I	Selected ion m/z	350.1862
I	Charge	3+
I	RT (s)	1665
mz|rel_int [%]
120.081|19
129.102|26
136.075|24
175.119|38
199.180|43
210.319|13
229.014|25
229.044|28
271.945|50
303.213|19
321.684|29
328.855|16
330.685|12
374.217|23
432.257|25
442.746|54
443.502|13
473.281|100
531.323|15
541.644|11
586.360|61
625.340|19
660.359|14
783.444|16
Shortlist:
1) M[+15.9949]QLEVEKR (0.99)
Modified residues: oxidation on M1
Theoretical neutral mass: 1047.5383 Da
Bonds covered: 5 of 7
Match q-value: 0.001
Organism: Homo sapiens
Order not fixed by the main ion series: M1-L3
Interpreted peaks:
ion	m/z
y(1)	175.119
y(2)	303.213
y(3)	432.257
y(4)	531.323
y(5)	660.359
y(5)^2	330.685
y(5)-H2O^2	321.684
y(7)-NH3^2	442.746
precursor-CH4SO^3	328.855

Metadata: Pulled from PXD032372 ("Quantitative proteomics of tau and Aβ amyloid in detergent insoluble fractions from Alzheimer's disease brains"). Organism(s): Homo sapiens. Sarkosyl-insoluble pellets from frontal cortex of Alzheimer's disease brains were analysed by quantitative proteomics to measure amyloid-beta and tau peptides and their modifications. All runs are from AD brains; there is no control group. Sample conditions: material: frontal cortex; clinical group: Alzheimer's disease. Proteins were cut into peptides with trypsin. Fragment spectra were generated by HCD and measured on Orbitrap Eclipse.